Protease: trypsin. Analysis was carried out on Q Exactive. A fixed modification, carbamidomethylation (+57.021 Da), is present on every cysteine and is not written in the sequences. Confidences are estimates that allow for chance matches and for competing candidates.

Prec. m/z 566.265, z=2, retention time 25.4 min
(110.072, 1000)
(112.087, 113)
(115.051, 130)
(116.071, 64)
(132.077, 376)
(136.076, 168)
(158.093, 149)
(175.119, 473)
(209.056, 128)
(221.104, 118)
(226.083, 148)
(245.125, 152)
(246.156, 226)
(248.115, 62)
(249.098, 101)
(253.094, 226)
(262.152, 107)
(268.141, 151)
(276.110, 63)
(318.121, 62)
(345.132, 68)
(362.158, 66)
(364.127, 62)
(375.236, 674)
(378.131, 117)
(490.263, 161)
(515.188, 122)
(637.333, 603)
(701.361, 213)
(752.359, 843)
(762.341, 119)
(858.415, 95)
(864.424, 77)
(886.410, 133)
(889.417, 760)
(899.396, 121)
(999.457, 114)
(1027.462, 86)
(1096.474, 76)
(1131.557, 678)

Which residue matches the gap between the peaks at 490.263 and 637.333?
Peak-to-peak difference 147.070; matches phenylalanine (F), residue mass 147.068.

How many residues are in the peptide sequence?
9 residues long.

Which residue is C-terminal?
The residue is arginine (R).

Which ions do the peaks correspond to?
- 175.119: y1
- 262.152: y2
- 375.236: y3
- 490.263: y4
- 637.333: y5
- 752.359: y6
- 889.417: y7
- 158.093: y1-NH3
- 245.125: y2-NH3
- 226.083: b2-NH3
- 362.158: b3-H2O
- 253.094: internal HD
- 378.131: internal DFD
- 515.188: internal HDFD
- 110.072: imm H
- 112.087: imm R-NH3

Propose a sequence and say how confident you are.
NQHDFDISR (secure, 99%)

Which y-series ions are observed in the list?
y1, y2, y3, y4, y5, y6 and y7.

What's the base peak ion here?
The peak at m/z 110.072 is assigned to imm H, which represents the immonium ion of histidine.